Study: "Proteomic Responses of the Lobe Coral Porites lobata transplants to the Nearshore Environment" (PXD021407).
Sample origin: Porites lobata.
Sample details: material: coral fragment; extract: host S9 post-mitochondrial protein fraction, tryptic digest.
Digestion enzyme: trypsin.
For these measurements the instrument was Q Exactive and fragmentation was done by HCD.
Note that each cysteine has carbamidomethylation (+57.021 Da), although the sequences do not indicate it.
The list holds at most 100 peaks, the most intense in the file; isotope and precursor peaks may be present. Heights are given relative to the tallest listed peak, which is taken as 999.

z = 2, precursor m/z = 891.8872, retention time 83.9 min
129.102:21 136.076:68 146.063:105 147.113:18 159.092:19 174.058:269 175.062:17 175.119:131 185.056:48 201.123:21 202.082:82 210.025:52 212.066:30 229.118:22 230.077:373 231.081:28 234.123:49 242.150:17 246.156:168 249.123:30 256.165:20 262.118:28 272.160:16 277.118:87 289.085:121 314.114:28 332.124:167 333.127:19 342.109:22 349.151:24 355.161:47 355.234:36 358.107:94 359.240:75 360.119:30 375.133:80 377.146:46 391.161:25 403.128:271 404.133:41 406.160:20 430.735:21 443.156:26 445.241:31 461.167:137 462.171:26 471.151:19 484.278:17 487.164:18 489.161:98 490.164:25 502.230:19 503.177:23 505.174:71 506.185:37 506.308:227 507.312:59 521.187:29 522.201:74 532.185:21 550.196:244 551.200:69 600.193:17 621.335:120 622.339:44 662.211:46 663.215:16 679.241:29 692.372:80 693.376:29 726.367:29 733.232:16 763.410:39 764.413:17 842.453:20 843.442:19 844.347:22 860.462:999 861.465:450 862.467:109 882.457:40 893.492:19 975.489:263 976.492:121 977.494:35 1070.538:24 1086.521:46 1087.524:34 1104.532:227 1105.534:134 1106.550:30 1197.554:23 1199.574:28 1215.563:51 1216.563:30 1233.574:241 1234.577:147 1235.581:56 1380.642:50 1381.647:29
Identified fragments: 175.119 y1 | 246.156 y2 | 359.240 y3 | 506.308 y4 | 621.335 y5 | 692.372 y6 | 763.410 y7 | 860.462 y8 | 430.735 y8++ | 975.489 y9 | 1104.532 y10 | 1233.574 y11 | 1380.642 y12 | 174.058 b1 | 289.085 b2 | 403.128 b3 | 550.196 b4 | 679.241 b5 | 842.453 y8-H2O | 843.442 y8-NH3 | 1086.521 y10-H2O | 1215.563 y11-H2O | 532.185 b4-H2O | 662.211 b5-NH3 | 146.063 a1 | 375.133 a3 | 522.201 a4 | 202.082 int DN-CO | 230.077 int DN | 234.123 int NF-CO | 249.123 int FE-CO | 262.118 int NF | 277.118 int FE | 355.161 int DPAA | 377.146 int DNF | 391.161 int NFE | 406.160 int FEE | 502.230 int PAADF | 506.185 int DNFE | 521.187 int FEED | 175.062 b1 isotope | 231.081 int DN isotope | 404.133 b3 isotope | 507.312 y4 isotope | 551.200 b4 isotope | 622.339 y5 isotope | 663.215 b5-NH3 isotope | 693.376 y6 isotope | 764.413 y7 isotope | 861.465 y8 isotope | 862.467 y8 2nd isotope | 976.492 y9 isotope | 977.494 y9 2nd isotope | 1087.524 y10-H2O isotope | 1105.534 y10 isotope | 1216.563 y11-H2O isotope | 1234.577 y11 isotope | 1235.581 y11 2nd isotope | 1381.647 y12 isotope
Potential peptides:
1. [Acetyl]-MDNFEEDPAADFLAR | 0.99
Modified residues: acetylation on the N-terminus; Formula: C77H111N19O28S; Share of listed intensity explained: 81%; Bond coverage: 14 of 14; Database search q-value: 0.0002; From protein: Clathrin light chain (PLOB_00010779, A0ABN8QWG7); Protein positions: 1-15; Neutral mass: 1781.760 Da; Residues whose order the peaks leave open: none